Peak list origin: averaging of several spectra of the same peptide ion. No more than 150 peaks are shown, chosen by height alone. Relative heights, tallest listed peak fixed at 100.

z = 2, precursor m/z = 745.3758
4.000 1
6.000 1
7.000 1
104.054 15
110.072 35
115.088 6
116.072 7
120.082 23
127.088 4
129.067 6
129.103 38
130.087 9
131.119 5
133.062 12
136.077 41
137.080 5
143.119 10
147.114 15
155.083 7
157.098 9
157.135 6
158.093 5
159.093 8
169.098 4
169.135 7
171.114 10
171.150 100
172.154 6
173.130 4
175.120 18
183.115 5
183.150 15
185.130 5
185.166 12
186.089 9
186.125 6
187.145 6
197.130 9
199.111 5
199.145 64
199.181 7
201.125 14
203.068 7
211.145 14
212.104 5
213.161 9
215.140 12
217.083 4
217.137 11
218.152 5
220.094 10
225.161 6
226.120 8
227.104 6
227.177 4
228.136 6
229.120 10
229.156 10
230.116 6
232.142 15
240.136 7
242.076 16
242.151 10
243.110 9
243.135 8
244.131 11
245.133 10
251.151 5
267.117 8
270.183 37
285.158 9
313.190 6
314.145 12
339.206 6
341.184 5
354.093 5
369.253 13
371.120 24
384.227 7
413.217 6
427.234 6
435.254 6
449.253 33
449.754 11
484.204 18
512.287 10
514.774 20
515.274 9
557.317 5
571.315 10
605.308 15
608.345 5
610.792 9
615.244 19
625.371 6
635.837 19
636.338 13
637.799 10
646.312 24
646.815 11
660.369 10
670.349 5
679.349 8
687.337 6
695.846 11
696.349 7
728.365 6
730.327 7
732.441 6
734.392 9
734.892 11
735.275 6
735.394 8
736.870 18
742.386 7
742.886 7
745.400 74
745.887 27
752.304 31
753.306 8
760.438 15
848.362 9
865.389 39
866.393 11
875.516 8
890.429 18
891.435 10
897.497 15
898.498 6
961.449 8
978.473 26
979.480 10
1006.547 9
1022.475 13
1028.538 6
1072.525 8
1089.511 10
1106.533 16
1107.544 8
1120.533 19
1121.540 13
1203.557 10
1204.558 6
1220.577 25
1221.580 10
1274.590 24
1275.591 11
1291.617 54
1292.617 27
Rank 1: VVANQIIHMLESN with a sodium ion in place of a proton (+21.982 Da) (unlocalised) 0.99
Protein match: Shikimate kinase 1 (aroK, P0A6D7)
Peak identities: 104.054: imm(M); 110.072: imm(H); 143.119: int. VA-CO; 158.093: int. AN-CO; 171.114: int. VA; 171.150: a2; 172.154: a2 iso1; 186.089: int. AN; 199.145: b2; 199.181: int. II-CO; 215.140: int. LE-CO; 217.083: int. ES; 217.137: int. ML-CO; 227.177: int. II; 242.076: y2; 242.151: int. QI; 243.110: int. NQ; 243.135: int. LE; 245.133: int. ML; 251.151: int. IH; 270.183: b3; 285.158: int. VAN; 314.145: int. ANQ; 354.093: y3-NH3; 371.120: y3; 384.227: b4; 413.217: int. VANQ; 427.234: int. ANQI; 484.204: y4; 512.287: b5; 608.345: b6-NH3; 610.792: y10²⁺; 615.244: y5; 625.371: b6; 637.799: y11-NH3²⁺; 646.312: y11²⁺; 646.815: y11²⁺ iso1; 687.337: y12-NH3²⁺; 695.846: y12²⁺; 696.349: y12²⁺ iso1; 735.275: y6-NH3; 736.870: precursor-NH3²⁺; 752.304: y6; 753.306: y6 iso1; 848.362: y7-NH3; 865.389: y7; 866.393: y7 iso1; 875.516: b8; 961.449: y8-NH3; 978.473: y8; 979.480: y8 iso1; 1006.547: b9; 1089.511: y9-NH3; 1106.533: y9; 1107.544: y9 iso1; 1203.557: y10-NH3; 1204.558: y10-NH3 iso1; 1220.577: y10; 1221.580: y10 iso1; 1274.590: y11-NH3; 1275.591: y11-NH3 iso1; 1291.617: y11; 1292.617: y11 iso1

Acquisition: The sample derives from Escherichia coli. Dissociation method: HCD.